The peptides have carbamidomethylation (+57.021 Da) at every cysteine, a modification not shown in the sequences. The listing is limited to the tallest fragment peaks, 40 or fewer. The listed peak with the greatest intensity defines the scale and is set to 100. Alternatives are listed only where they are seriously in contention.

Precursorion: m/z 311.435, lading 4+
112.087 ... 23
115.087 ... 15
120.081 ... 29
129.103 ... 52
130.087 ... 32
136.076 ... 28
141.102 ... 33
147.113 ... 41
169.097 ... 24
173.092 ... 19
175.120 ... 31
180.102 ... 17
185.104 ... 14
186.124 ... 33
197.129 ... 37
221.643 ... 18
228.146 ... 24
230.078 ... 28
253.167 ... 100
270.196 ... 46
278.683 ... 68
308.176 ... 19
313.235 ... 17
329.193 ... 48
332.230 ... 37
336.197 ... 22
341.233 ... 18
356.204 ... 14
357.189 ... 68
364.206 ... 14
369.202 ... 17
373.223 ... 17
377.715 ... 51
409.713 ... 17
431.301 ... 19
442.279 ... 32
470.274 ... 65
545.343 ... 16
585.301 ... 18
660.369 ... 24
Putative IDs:
1) RAELILERDK - 99%
Chemical formula: C53H95N17O17
Theoretical neutral mass: 1241.7092 Da
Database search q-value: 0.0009
Protein: Adenylate kinase 9 (AK9, Q5TCS8)
Organism: Homo sapiens
Order taken from the database: R1-A2, L6-D9
Ion assignments: 112.09 immonium R-NH3 | 129.10 y1-H2O | 130.09 y1-NH3 | 147.11 y1 | 228.15 b2 | 329.19 a3 | 357.19 b3 | 442.28 a4 | 470.27 b4 | 660.37 y5

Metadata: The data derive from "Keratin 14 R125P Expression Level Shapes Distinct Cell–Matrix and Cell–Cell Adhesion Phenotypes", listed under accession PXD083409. Sample species: Homo sapiens. Protease: trypsin. For these measurements the instrument was Q Exactive HF.